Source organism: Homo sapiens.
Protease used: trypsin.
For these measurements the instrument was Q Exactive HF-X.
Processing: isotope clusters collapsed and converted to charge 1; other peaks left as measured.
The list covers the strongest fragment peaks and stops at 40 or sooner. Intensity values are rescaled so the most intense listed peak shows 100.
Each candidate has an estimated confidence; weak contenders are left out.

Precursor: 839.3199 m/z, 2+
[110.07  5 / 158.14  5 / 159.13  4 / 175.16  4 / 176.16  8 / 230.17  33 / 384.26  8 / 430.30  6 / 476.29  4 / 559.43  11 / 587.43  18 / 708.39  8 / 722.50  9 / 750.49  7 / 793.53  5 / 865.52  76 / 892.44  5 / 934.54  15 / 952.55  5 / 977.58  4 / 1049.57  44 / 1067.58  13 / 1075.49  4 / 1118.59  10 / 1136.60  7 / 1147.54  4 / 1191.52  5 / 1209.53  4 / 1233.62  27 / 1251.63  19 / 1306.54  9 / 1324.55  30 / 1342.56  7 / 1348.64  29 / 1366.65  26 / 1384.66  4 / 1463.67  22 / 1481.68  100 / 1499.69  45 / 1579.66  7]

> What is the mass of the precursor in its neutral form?
1676.625 Da, i.e. (m/z − 1.00728) × 2.

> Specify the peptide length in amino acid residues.
9 residues long.

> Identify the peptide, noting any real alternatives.
[TMT6plex]-K[TMT6plex]YDS[Phospho]DS[Phospho]DDD (prob. 99%)

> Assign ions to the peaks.
* 865.52 = b3
* 1049.57 = b5-H3PO4
* 230.17 = intact tag
* 587.43 = b1
* 934.54 = b4-H3PO4
* 559.43 = a1
* 722.50 = a2
* 750.49 = b2
* 1147.54 = b5